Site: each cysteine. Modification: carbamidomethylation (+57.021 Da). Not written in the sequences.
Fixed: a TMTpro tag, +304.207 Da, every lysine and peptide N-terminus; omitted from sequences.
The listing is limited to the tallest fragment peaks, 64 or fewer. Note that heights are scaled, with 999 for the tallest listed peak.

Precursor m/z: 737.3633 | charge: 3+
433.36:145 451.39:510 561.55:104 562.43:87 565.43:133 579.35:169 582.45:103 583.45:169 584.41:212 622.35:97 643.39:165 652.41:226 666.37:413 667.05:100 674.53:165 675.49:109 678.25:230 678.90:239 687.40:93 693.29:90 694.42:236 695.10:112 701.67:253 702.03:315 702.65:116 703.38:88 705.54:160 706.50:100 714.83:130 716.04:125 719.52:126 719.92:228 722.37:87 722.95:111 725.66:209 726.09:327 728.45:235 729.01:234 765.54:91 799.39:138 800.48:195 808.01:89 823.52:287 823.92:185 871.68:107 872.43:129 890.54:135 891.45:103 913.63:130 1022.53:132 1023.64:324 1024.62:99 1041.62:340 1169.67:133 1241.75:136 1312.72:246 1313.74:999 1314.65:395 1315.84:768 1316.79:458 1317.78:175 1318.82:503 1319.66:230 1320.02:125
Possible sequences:
1. GQYCDICTAANSNK (highly likely)
Modified residues: only the fixed ones; Formula: C79[13C]14H150N22[15N]4O31S2; Error: -3.3 ppm; Bond coverage: 6 of 13; Protein: Laminin subunit alpha-5 (LAMA5, O15230); Location: 100-113; Order not fixed by the main ion series: G1-I6, C7-A9
Ion assignments: y1-H2O at 433.36 | y1 at 451.39 | y2 at 565.43 | y3 at 652.41 | b9++ at 687.40 | b10++ at 722.95 | b12++ at 823.52 | y6-H2O at 890.54 | b6-H2O at 1023.64 | b6-H2O M+1 at 1024.62 | b6 at 1041.62 | y8 at 1169.67

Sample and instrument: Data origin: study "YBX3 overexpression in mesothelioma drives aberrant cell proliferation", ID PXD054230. Biological source: Homo sapiens. Sample conditions: material: cultured cells; extract: OOPS interface (RNA-bound proteins); mixed conditions: mesothelioma patient-derived cell lines 7T, 8T, 13T and healthy primary control cells. Protein digestion was performed with trypsin. Spectra were acquired by CID fragmentation; the instrument was Orbitrap Fusion Lumos. Low-resolution MS/MS; allow 0.5 m/z on fragment masses.